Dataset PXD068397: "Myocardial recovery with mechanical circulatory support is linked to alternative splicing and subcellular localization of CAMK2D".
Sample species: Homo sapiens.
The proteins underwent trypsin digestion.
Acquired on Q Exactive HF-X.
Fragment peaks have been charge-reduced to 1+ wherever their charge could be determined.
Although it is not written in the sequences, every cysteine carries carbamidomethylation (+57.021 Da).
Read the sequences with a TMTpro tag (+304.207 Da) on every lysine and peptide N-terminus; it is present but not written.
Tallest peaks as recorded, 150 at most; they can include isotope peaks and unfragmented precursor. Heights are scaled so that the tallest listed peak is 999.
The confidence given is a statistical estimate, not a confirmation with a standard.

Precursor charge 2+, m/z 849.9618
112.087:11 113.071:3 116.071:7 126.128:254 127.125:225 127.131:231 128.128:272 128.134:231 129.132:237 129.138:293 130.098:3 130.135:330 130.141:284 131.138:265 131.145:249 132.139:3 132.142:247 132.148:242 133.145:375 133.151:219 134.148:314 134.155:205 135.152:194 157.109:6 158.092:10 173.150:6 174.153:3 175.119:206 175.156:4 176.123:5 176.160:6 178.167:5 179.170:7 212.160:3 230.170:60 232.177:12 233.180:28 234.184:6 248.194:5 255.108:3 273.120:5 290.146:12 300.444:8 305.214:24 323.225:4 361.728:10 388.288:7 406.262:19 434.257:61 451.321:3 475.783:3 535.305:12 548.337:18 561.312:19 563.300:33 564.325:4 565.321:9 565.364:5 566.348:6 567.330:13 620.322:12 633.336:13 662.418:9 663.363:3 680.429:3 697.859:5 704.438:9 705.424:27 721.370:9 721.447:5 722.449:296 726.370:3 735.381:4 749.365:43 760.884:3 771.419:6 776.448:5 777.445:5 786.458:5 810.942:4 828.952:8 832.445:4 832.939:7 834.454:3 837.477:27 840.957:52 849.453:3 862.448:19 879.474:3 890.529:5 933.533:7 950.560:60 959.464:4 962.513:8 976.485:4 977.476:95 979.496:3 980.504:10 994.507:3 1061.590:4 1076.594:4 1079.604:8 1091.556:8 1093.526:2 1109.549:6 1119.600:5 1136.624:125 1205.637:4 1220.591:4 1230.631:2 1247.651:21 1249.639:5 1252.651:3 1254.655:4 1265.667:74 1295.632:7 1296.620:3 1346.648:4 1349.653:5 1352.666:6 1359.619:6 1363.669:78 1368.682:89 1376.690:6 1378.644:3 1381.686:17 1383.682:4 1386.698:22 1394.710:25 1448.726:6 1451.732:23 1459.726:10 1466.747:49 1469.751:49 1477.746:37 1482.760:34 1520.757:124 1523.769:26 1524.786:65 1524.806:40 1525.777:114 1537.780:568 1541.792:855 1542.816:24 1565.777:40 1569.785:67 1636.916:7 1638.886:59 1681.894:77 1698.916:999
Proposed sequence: EEGELDKDR
Match probability: 0.99
Modified residues: only the fixed ones; Calculated monoisotopic mass: 1697.9081 Da; Mass error: +0.5 ppm; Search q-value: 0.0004; Protein match: Titin (TTN, Q8WZ42); Taxon: Homo sapiens; Observed mass: 1697.909 Da; Stretches of unproven order: none
Fragment matches:
- 112.087: R-NH3 immonium
- 126.128: reporter ion
- 127.125: reporter ion
- 127.131: reporter ion
- 128.128: reporter ion
- 128.134: reporter ion
- 129.132: reporter ion
- 129.138: reporter ion
- 130.135: reporter ion
- 130.141: reporter ion
- 131.138: reporter ion
- 131.145: reporter ion
- 132.139: reporter ion
- 132.142: reporter ion
- 132.148: reporter ion
- 133.145: reporter ion
- 133.151: reporter ion
- 134.148: reporter ion
- 134.155: reporter ion
- 135.152: reporter ion
- 157.109: y1-H2O
- 158.092: y1-NH3
- 175.119: y1
- 176.123: y1 isotope
- 273.120: y2-NH3
- 290.146: y2
- 305.214: intact tag
- 406.262: a1
- 434.257: b1
- 475.783: y5++
- 535.305: a2
- 563.300: b2
- 620.322: b3
- 633.336: y8++
- 663.363: int(DKD)
- 704.438: y3-H2O
- 705.424: y3-NH3
- 721.370: a4
- 722.449: y3
- 749.365: b4
- 776.448: int(LDKD)
- 834.454: a5
- 837.477: y4
- 840.957: precursor-H2O++
- 862.448: b5
- 933.533: y5-NH3
- 950.560: y5
- 959.464: b6-H2O
- 977.476: b6
- 1061.590: y6-H2O
- 1079.604: y6
- 1119.600: y7-NH3
- 1136.624: y7
- 1247.651: y8-H2O
- 1265.667: y8
- 1524.806: b8
- 1698.916: precursor